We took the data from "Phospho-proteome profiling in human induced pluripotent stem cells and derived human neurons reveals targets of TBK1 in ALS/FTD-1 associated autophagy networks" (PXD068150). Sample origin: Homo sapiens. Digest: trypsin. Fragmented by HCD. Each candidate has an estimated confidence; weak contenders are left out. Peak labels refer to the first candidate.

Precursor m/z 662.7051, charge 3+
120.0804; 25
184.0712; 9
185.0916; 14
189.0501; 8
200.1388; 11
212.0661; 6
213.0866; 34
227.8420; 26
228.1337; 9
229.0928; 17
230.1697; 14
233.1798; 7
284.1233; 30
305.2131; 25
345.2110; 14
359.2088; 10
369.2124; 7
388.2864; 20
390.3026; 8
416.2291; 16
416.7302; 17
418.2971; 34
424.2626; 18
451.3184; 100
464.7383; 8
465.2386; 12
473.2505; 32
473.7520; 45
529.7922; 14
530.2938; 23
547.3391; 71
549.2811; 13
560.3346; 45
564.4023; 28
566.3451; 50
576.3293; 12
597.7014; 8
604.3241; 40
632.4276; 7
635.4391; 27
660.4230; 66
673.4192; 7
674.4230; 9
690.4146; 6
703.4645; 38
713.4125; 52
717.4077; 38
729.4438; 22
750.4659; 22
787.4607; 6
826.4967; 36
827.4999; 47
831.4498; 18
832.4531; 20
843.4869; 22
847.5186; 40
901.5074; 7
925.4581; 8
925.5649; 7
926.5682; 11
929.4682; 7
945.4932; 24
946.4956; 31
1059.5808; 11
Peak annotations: y1 +K[+304.2071] (451.3184), y2 +L (564.4023), y3 +A (635.4391), y4 +D (750.4659), y5 +P (847.5186), y5^2 (424.2626), b1 +[+304.2071]-L (418.2971), b2 +E (547.3391), b3 +I (660.4230), b5 +C[+47.9847]N (925.4581), a1 (390.3026), a3 (632.4276), internal-PDA (284.1233), cleaved tag (305.2131)
Top hit: [+304.2071]-LEIC[+47.9847]NLTPDALK[+304.2071]
Confidence in the match: fairly confident, 90%
Monoisotopic mass: 1985.1000 Da
Precursor error: -3.3 ppm
Matched intensity: 33%
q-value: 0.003
Protein: Calpain-1 catalytic subunit (CAPN1, P07384)
Protein positions: 348-359
Organism: Homo sapiens
Precursor neutral mass: 1985.093 Da
Stretches of unproven order: C4-N5, L6-T7